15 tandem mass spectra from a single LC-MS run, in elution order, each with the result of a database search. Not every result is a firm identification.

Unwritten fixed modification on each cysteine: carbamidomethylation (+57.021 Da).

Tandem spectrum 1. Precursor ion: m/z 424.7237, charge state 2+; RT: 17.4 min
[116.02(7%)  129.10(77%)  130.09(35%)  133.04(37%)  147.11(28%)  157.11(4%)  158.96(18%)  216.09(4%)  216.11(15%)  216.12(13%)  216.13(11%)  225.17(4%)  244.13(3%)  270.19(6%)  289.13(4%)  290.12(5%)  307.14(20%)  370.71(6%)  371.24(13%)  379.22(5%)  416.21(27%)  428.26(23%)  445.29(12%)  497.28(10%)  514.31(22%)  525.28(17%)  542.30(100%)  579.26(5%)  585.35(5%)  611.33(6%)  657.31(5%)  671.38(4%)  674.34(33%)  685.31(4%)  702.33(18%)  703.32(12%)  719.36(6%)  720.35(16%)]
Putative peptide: RLTGNCK (80%)
What each peak is:
[116.02(7%) [unknown]  129.10(77%) [y_1-H2O]  130.09(35%) [y_1-NH3]  133.04(37%) [C(cam) immonium]  147.11(28%) [y_1]  157.11(4%) [unknown]  158.96(18%) [unknown]  216.09(4%) [unknown]  216.11(15%) [unknown]  216.12(13%) [unknown]  216.13(11%) [unknown]  225.17(4%) [unknown]  244.13(3%) [unknown]  270.19(6%) [b_2]  289.13(4%) [y_2-H2O]  290.12(5%) [y_2-NH3]  307.14(20%) [y_2]  370.71(6%) [unknown]  371.24(13%) [b_3]  379.22(5%) [unknown]  416.21(27%) [parent-NH3²⁺]  428.26(23%) [b_4]  445.29(12%) [unknown]  497.28(10%) [unknown]  514.31(22%) [a_5]  525.28(17%) [b_5-NH3]  542.30(100%) [b_5]  579.26(5%) [y_5]  585.35(5%) [unknown]  611.33(6%) [unknown]  657.31(5%) [unknown]  671.38(4%) [unknown]  674.34(33%) [a_6]  685.31(4%) [b_6-NH3]  702.33(18%) [b_6]  703.32(12%) [unknown]  719.36(6%) [unknown]  720.35(16%) [unknown]]

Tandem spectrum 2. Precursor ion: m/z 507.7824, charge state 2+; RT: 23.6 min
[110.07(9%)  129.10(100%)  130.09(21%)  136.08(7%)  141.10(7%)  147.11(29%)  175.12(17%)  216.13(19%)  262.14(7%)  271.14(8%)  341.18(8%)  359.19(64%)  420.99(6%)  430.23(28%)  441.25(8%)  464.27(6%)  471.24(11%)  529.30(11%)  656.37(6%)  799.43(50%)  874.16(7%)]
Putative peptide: SKGNVVAPDK (99%)
What each peak is:
[110.07(9%) [unknown]  129.10(100%) [y_1-H2O]  130.09(21%) [y_1-NH3]  136.08(7%) [unknown]  141.10(7%) [unknown]  147.11(29%) [y_1]  175.12(17%) [unknown]  216.13(19%) [b_2]  262.14(7%) [y_2]  271.14(8%) [int. GNV]  341.18(8%) [y_3-H2O]  359.19(64%) [y_3]  420.99(6%) [unknown]  430.23(28%) [y_4]  441.25(8%) [unknown]  464.27(6%) [y_9²⁺]  471.24(11%) [unknown]  529.30(11%) [y_5]  656.37(6%) [b_7]  799.43(50%) [y_8]  874.16(7%) [unknown]]

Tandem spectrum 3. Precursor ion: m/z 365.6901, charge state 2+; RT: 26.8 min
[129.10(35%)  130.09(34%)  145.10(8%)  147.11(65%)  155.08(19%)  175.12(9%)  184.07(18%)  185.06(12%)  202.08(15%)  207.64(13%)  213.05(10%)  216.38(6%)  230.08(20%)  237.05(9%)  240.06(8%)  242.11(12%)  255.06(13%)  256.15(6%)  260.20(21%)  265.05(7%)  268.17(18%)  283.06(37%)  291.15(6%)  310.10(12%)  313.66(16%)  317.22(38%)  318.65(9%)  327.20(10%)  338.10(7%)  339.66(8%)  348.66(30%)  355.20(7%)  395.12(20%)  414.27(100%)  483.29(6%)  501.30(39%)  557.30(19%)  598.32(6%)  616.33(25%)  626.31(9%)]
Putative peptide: NDSPGLK (95%)
What each peak is:
[129.10(35%) [y_1-H2O]  130.09(34%) [y_1-NH3]  145.10(8%) [unknown]  147.11(65%) [y_1]  155.08(19%) [int. PG]  175.12(9%) [unknown]  184.07(18%) [unknown]  185.06(12%) [unknown]  202.08(15%) [a_2]  207.64(13%) [y_4²⁺]  213.05(10%) [b_2-NH3]  216.38(6%) [unknown]  230.08(20%) [b_2]  237.05(9%) [unknown]  240.06(8%) [unknown]  242.11(12%) [int. SPG]  255.06(13%) [unknown]  256.15(6%) [unknown]  260.20(21%) [y_2]  265.05(7%) [unknown]  268.17(18%) [int. PGL]  283.06(37%) [unknown]  291.15(6%) [unknown]  310.10(12%) [unknown]  313.66(16%) [unknown]  317.22(38%) [y_3]  318.65(9%) [unknown]  327.20(10%) [unknown]  338.10(7%) [unknown]  339.66(8%) [unknown]  348.66(30%) [unknown]  355.20(7%) [int. SPGL]  395.12(20%) [unknown]  414.27(100%) [y_4]  483.29(6%) [y_5-H2O]  501.30(39%) [y_5]  557.30(19%) [unknown]  598.32(6%) [y_6-H2O]  616.33(25%) [y_6]  626.31(9%) [unknown]]

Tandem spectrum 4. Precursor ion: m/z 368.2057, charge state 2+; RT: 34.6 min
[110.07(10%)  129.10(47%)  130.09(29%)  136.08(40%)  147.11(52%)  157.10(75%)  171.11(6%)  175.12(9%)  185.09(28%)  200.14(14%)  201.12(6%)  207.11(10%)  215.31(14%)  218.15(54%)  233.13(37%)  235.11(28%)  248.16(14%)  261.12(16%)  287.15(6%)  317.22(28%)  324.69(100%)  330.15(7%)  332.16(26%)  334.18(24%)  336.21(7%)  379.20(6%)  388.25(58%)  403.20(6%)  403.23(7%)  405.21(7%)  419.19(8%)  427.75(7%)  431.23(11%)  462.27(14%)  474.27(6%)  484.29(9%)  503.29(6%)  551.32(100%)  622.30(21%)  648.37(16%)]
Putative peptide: SPYAVAK (95%)
What each peak is:
[110.07(10%) [unknown]  129.10(47%) [y_1-H2O]  130.09(29%) [y_1-NH3]  136.08(40%) [Y immonium]  147.11(52%) [y_1]  157.10(75%) [a_2]  171.11(6%) [int. AV]  175.12(9%) [unknown]  185.09(28%) [b_2]  200.14(14%) [y_2-H2O]  201.12(6%) [y_2-NH3]  207.11(10%) [int. YA-CO]  215.31(14%) [unknown]  218.15(54%) [y_2]  233.13(37%) [int. PY-CO]  235.11(28%) [int. YA]  248.16(14%) [unknown]  261.12(16%) [int. PY]  287.15(6%) [unknown]  317.22(28%) [y_3]  324.69(100%) [y_6²⁺]  330.15(7%) [b_3-H2O]  332.16(26%) [int. PYA]  334.18(24%) [int. YAV]  336.21(7%) [unknown]  379.20(6%) [unknown]  388.25(58%) [y_4]  403.20(6%) [unknown]  403.23(7%) [unknown]  405.21(7%) [int. YAVA]  419.19(8%) [b_4]  427.75(7%) [unknown]  431.23(11%) [int. PYAV]  462.27(14%) [unknown]  474.27(6%) [unknown]  484.29(9%) [unknown]  503.29(6%) [unknown]  551.32(100%) [y_5]  622.30(21%) [unknown]  648.37(16%) [y_6]]

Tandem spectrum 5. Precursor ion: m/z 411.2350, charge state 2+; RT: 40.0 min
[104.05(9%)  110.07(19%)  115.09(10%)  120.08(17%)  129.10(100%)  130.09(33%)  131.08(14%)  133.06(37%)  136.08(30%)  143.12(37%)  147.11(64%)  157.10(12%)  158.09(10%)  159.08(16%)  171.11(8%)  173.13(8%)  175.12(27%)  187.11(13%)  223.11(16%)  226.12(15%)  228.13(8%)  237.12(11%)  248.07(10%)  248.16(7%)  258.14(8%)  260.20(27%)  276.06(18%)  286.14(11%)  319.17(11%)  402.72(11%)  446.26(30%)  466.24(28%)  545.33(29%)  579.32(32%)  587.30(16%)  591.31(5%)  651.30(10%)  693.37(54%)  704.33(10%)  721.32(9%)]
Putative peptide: KNIFSGR (95%)
What each peak is:
[104.05(9%) [unknown]  110.07(19%) [unknown]  115.09(10%) [unknown]  120.08(17%) [F immonium]  129.10(100%) [unknown]  130.09(33%) [unknown]  131.08(14%) [unknown]  133.06(37%) [unknown]  136.08(30%) [unknown]  143.12(37%) [unknown]  147.11(64%) [unknown]  157.10(12%) [unknown]  158.09(10%) [y_1-NH3]  159.08(16%) [unknown]  171.11(8%) [unknown]  173.13(8%) [unknown]  175.12(27%) [y_1]  187.11(13%) [unknown]  223.11(16%) [unknown]  226.12(15%) [b_2-NH3]  228.13(8%) [unknown]  237.12(11%) [unknown]  248.07(10%) [unknown]  248.16(7%) [unknown]  258.14(8%) [unknown]  260.20(27%) [unknown]  276.06(18%) [unknown]  286.14(11%) [unknown]  319.17(11%) [y_3]  402.72(11%) [parent-NH3²⁺]  446.26(30%) [unknown]  466.24(28%) [y_4]  545.33(29%) [unknown]  579.32(32%) [y_5]  587.30(16%) [unknown]  591.31(5%) [unknown]  651.30(10%) [unknown]  693.37(54%) [y_6]  704.33(10%) [unknown]  721.32(9%) [unknown]]

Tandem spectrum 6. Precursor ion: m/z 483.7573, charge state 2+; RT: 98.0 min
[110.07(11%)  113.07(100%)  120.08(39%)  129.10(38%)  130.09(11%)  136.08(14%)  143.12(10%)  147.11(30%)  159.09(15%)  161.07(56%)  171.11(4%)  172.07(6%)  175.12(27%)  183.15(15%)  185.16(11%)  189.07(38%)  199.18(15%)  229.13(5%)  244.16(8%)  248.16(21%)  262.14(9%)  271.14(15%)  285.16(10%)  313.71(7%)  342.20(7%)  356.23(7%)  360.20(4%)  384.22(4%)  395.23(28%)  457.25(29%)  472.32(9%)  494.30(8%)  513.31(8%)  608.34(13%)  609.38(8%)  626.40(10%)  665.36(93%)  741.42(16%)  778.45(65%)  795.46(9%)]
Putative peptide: GMLGNVFTK (99%)
What each peak is:
[110.07(11%) [unknown]  113.07(100%) [unknown]  120.08(39%) [F immonium]  129.10(38%) [y_1-H2O]  130.09(11%) [y_1-NH3]  136.08(14%) [unknown]  143.12(10%) [int. LG-CO]  147.11(30%) [y_1]  159.09(15%) [unknown]  161.07(56%) [a_2]  171.11(4%) [int. LG]  172.07(6%) [int. GN]  175.12(27%) [unknown]  183.15(15%) [unknown]  185.16(11%) [unknown]  189.07(38%) [b_2]  199.18(15%) [unknown]  229.13(5%) [unknown]  244.16(8%) [unknown]  248.16(21%) [y_2]  262.14(9%) [unknown]  271.14(15%) [int. GNV]  285.16(10%) [int. LGN]  313.71(7%) [unknown]  342.20(7%) [unknown]  356.23(7%) [unknown]  360.20(4%) [unknown]  384.22(4%) [int. LGNV]  395.23(28%) [y_3]  457.25(29%) [unknown]  472.32(9%) [unknown]  494.30(8%) [y_4]  513.31(8%) [unknown]  608.34(13%) [y_5]  609.38(8%) [unknown]  626.40(10%) [unknown]  665.36(93%) [y_6]  741.42(16%) [unknown]  778.45(65%) [y_7]  795.46(9%) [unknown]]

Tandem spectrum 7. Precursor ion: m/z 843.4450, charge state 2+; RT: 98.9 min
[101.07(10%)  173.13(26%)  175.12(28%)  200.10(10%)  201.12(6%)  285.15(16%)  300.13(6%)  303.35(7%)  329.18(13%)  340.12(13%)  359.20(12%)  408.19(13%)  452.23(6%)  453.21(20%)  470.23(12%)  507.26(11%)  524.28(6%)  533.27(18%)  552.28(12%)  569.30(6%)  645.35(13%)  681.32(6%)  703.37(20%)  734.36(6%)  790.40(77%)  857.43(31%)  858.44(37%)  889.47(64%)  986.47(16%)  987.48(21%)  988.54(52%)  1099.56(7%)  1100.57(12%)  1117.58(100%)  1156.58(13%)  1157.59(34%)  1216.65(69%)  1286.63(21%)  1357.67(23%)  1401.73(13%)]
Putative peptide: unassigned

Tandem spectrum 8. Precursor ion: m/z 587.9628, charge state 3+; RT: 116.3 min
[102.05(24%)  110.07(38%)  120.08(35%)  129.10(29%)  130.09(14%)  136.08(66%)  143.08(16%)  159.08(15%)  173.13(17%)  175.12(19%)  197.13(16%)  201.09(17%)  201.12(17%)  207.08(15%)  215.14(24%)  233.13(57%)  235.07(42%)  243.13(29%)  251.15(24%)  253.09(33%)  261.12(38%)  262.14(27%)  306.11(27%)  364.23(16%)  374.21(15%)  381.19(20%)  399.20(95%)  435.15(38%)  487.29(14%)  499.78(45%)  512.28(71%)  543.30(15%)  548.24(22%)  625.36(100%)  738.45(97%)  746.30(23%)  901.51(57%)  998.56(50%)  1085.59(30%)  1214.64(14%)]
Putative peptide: unidentified

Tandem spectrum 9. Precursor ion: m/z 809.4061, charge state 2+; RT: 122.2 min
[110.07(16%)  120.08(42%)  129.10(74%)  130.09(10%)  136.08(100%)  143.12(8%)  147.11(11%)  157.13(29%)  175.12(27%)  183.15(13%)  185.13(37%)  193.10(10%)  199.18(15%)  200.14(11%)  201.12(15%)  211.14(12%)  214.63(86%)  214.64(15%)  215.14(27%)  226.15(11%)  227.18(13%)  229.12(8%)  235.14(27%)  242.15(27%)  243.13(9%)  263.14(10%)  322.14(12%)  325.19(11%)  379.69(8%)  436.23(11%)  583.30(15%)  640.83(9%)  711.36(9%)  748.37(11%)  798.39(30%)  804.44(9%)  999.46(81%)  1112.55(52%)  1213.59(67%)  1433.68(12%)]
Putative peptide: ALGYTLSNSQFFNR (99%)
What each peak is:
[110.07(16%) [unknown]  120.08(42%) [F immonium]  129.10(74%) [unknown]  130.09(10%) [unknown]  136.08(100%) [Y immonium]  143.12(8%) [unknown]  147.11(11%) [unknown]  157.13(29%) [a_2]  175.12(27%) [y_1]  183.15(13%) [unknown]  185.13(37%) [b_2]  193.10(10%) [unknown]  199.18(15%) [unknown]  200.14(11%) [unknown]  201.12(15%) [int. LS]  211.14(12%) [unknown]  214.63(86%) [unknown]  214.64(15%) [unknown]  215.14(27%) [int. TL]  226.15(11%) [unknown]  227.18(13%) [unknown]  229.12(8%) [unknown]  235.14(27%) [unknown]  242.15(27%) [b_3]  243.13(9%) [unknown]  263.14(10%) [unknown]  322.14(12%) [int. GYT]  325.19(11%) [unknown]  379.69(8%) [unknown]  436.23(11%) [y_3]  583.30(15%) [y_4]  640.83(9%) [unknown]  711.36(9%) [y_5]  748.37(11%) [unknown]  798.39(30%) [y_6]  804.44(9%) [unknown]  999.46(81%) [y_8]  1112.55(52%) [y_9]  1213.59(67%) [y_10]  1433.68(12%) [y_12]]

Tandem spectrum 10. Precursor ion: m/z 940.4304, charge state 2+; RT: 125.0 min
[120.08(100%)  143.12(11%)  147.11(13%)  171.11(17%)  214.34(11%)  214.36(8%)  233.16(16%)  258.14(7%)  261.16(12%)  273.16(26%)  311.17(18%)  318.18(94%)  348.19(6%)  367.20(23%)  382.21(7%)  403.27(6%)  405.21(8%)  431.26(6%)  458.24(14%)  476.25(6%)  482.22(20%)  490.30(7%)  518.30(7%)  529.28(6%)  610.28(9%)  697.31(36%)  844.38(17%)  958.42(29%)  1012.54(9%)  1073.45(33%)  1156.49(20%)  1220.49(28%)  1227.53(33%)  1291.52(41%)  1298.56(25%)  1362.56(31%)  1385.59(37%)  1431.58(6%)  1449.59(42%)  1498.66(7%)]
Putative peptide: unassigned

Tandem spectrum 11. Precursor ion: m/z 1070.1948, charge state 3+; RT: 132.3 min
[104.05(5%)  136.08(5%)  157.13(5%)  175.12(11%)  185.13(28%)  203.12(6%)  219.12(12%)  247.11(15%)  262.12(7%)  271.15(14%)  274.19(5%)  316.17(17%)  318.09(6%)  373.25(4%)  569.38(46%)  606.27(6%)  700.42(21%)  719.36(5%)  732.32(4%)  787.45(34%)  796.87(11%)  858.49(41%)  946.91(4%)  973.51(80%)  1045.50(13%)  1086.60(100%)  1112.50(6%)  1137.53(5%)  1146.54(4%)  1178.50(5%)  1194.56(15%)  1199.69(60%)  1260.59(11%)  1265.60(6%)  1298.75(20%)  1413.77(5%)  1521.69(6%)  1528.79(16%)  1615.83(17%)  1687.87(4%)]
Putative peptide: LAM[+15.9949]VDSDKGQSNFNASNDVIIDASMPVVVR (90%)
What each peak is:
[104.05(5%) [M immonium]  136.08(5%) [unknown]  157.13(5%) [a_2]  175.12(11%) [y_1]  185.13(28%) [b_2]  203.12(6%) [unknown]  219.12(12%) [int. M[+15.9949]V-CO]  247.11(15%) [int. M[+15.9949]V]  262.12(7%) [int. NF]  271.15(14%) [unknown]  274.19(5%) [y_2]  316.17(17%) [unknown]  318.09(6%) [int. DSD]  373.25(4%) [y_3]  569.38(46%) [y_5]  606.27(6%) [unknown]  700.42(21%) [y_6]  719.36(5%) [unknown]  732.32(4%) [unknown]  787.45(34%) [y_7]  796.87(11%) [unknown]  858.49(41%) [y_8]  946.91(4%) [b_18-H2O²⁺]  973.51(80%) [y_9]  1045.50(13%) [unknown]  1086.60(100%) [y_10]  1112.50(6%) [unknown]  1137.53(5%) [unknown]  1146.54(4%) [unknown]  1178.50(5%) [unknown]  1194.56(15%) [unknown]  1199.69(60%) [y_11]  1260.59(11%) [unknown]  1265.60(6%) [unknown]  1298.75(20%) [y_12]  1413.77(5%) [y_13]  1521.69(6%) [unknown]  1528.79(16%) [unknown]  1615.83(17%) [unknown]  1687.87(4%) [unknown]]

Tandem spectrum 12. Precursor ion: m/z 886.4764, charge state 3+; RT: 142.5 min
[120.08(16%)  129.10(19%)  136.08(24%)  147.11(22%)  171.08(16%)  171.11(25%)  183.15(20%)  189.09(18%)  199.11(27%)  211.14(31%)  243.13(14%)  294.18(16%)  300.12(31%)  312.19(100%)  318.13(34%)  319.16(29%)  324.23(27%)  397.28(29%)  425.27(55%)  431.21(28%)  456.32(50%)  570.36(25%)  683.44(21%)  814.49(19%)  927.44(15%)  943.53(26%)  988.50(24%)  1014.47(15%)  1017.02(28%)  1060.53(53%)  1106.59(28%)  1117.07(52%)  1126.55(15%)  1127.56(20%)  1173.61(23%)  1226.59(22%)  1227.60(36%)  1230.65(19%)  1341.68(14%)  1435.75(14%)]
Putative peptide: TPLIISGPAEDKSDLYQKMNPLVK (90%)
What each peak is:
[120.08(16%) [unknown]  129.10(19%) [y_1-H2O]  136.08(24%) [Y immonium]  147.11(22%) [y_1]  171.08(16%) [unknown]  171.11(25%) [a_2]  183.15(20%) [int. PL-CO]  189.09(18%) [unknown]  199.11(27%) [b_2]  211.14(31%) [int. PL]  243.13(14%) [unknown]  294.18(16%) [b_3-H2O]  300.12(31%) [unknown]  312.19(100%) [b_3]  318.13(34%) [unknown]  319.16(29%) [unknown]  324.23(27%) [int. PLI]  397.28(29%) [a_4]  425.27(55%) [b_4]  431.21(28%) [unknown]  456.32(50%) [y_4]  570.36(25%) [y_5]  683.44(21%) [unknown]  814.49(19%) [unknown]  927.44(15%) [unknown]  943.53(26%) [unknown]  988.50(24%) [y_17²⁺]  1014.47(15%) [unknown]  1017.02(28%) [y_18²⁺]  1060.53(53%) [y_19²⁺]  1106.59(28%) [unknown]  1117.07(52%) [y_20²⁺]  1126.55(15%) [unknown]  1127.56(20%) [unknown]  1173.61(23%) [y_21²⁺]  1226.59(22%) [unknown]  1227.60(36%) [unknown]  1230.65(19%) [unknown]  1341.68(14%) [unknown]  1435.75(14%) [y_12]]

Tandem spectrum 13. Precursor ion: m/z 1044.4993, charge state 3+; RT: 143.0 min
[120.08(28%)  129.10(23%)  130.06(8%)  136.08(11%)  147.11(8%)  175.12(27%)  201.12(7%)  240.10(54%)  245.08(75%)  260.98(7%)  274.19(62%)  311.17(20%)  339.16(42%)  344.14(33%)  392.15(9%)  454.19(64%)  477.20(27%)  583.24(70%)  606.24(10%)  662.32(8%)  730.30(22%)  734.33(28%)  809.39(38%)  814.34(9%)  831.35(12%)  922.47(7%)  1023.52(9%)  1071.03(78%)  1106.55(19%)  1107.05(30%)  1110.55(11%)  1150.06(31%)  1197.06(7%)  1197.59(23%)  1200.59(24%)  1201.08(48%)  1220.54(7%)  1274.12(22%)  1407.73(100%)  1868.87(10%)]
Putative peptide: unknown

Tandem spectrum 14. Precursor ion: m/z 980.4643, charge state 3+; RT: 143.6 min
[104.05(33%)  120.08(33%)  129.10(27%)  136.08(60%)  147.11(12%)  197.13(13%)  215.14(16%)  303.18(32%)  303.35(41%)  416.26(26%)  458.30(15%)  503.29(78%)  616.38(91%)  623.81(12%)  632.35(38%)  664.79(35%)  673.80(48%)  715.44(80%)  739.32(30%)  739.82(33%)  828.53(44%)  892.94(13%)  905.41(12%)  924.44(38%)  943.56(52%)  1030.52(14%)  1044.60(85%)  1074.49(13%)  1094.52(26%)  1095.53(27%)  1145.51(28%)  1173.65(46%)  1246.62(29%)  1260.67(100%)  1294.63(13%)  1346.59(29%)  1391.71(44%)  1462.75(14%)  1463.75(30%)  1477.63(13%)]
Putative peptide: LGMLGMHGNYASNMAMSETDLVISLGAR (99%)
What each peak is:
[104.05(33%) [M immonium]  120.08(33%) [unknown]  129.10(27%) [unknown]  136.08(60%) [Y immonium]  147.11(12%) [unknown]  197.13(13%) [unknown]  215.14(16%) [unknown]  303.18(32%) [y_3]  303.35(41%) [unknown]  416.26(26%) [y_4]  458.30(15%) [unknown]  503.29(78%) [y_5]  616.38(91%) [y_6]  623.81(12%) [unknown]  632.35(38%) [unknown]  664.79(35%) [b_13-H2O²⁺]  673.80(48%) [b_13²⁺]  715.44(80%) [y_7]  739.32(30%) [b_14²⁺]  739.82(33%) [b_14²⁺+i]  828.53(44%) [y_8]  892.94(13%) [unknown]  905.41(12%) [unknown]  924.44(38%) [y_18-H2O²⁺]  943.56(52%) [y_9]  1030.52(14%) [unknown]  1044.60(85%) [y_10]  1074.49(13%) [b_10]  1094.52(26%) [unknown]  1095.53(27%) [unknown]  1145.51(28%) [b_11]  1173.65(46%) [y_11]  1246.62(29%) [unknown]  1260.67(100%) [y_12]  1294.63(13%) [unknown]  1346.59(29%) [b_13]  1391.71(44%) [y_13]  1462.75(14%) [y_14]  1463.75(30%) [unknown]  1477.63(13%) [b_14]]

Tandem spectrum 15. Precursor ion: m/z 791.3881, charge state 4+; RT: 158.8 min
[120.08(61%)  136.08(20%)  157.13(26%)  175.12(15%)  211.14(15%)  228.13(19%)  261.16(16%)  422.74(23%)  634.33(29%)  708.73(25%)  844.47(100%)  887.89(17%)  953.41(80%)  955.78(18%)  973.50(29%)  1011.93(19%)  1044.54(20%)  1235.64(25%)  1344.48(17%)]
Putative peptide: no confident match

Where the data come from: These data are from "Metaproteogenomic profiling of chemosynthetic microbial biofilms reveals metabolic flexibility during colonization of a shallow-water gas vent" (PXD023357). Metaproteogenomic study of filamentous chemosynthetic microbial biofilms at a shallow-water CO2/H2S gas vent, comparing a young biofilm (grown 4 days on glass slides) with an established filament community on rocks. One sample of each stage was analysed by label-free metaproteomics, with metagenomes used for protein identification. The sample: organism: microbial mat metagenome (Epsilon- and Gammaproteobacteria); material: filamentous microbial biofilm; setting: shallow-water marine gas vent, about 3 m depth; extract: total protein, Laemmli buffer and urea, in-gel trypsin digest; method: label-free nanoLC-MS/MS, C18, Q Exactive HF, data-dependent acquisition. The enzyme used for digestion was trypsin.